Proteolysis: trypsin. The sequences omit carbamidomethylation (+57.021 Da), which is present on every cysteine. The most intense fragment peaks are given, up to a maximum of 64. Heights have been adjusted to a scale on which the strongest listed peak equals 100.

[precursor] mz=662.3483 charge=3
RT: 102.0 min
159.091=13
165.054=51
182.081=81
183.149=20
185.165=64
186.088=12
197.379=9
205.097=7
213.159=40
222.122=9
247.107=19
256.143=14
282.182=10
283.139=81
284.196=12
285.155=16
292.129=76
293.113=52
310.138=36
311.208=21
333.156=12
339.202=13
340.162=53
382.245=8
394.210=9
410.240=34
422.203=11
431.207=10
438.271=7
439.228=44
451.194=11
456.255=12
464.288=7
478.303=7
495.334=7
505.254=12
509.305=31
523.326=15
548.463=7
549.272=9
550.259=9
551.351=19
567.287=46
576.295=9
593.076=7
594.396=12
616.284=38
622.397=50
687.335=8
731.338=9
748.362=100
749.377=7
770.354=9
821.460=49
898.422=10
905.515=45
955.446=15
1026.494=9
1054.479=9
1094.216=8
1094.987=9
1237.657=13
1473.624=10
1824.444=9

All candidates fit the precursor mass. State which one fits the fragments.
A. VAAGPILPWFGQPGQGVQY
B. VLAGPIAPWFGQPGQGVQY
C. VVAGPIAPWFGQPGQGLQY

Candidate B, VLAGPIAPWFGQPGQGVQY.

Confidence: firm
Annotated peaks: 748.362 is y7, 283.139 is int. GQP, 182.081 is y1, 292.129 is y2-H2O, 185.165 is a2, 340.162 is int. GQPG, 293.113 is y2-NH3, 622.397 is b7, 567.287 is int. PGQGVQ, 905.515 is b9, 439.228 is int. PGQGV, 213.159 is b2, 616.284 is int. PWFGQ, 310.138 is y2, 551.351 is b6, 285.155 is int. QGV, 159.091 is immonium W, 339.202 is int. LAGP, 1237.657 is b12, 594.396 is a7, 284.196 is b3, 333.156 is int. FGQ, 431.207 is int. PWF, 282.182 is int. PIA, 731.338 is y7-NH3, 438.271 is b5